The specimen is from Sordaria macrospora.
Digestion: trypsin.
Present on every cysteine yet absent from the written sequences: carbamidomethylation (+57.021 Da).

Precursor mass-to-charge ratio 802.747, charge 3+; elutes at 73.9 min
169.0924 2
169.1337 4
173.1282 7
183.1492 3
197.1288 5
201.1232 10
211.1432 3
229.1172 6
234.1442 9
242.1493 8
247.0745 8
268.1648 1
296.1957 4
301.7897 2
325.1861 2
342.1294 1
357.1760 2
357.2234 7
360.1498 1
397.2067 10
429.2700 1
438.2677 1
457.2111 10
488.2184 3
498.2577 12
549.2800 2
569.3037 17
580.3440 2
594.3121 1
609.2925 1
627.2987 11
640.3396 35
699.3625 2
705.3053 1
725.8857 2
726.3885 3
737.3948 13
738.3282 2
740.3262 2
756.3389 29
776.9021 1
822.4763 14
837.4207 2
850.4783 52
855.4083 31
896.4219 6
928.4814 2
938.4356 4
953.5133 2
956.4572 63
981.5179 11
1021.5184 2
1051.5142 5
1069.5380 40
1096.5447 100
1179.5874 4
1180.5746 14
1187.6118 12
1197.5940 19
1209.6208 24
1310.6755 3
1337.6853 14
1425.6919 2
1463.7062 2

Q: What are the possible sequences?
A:
* TVRPDAPIMDLQLTVEETYSK, high

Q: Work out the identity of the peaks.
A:
ion	m/z
a2	173.1282
internal-PI-CO	183.1492
b2	201.1232
internal-PI	211.1432
internal-DL	229.1172
y2	234.1442
internal-LQ	242.1493
internal-MD	247.0745
internal-DLQ	357.1760
b3	357.2234
y3	397.2067
internal-PIMD	457.2111
internal-MDLQ	488.2184
y4	498.2577
b5	569.3037
y5-H2O	609.2925
y5	627.2987
b6	640.3396
b13²⁺	725.8857
b7	737.3948
y6-H2O	738.3282
y6	756.3389
a8	822.4763
b8	850.4783
y7	855.4083
y8-H2O	938.4356
y8	956.4572
b9	981.5179
y9	1069.5380
b10	1096.5447
y10-H2O	1179.5874
y10-NH3	1180.5746
y10	1197.5940
b11	1209.6208
y11	1310.6755
b12	1337.6853
y12	1425.6919

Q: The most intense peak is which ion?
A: What appears at m/z 1096.5447 is b10, namely the first 10 residues (TVRPDAPIMD), charge 1+.

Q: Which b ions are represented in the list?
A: b2, b3, b5, b6, b7, b8, b9, b10, b11, b12 and b13.

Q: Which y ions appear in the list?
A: y2, y3, y4, y5, y6, y7, y8, y9, y10, y11 and y12.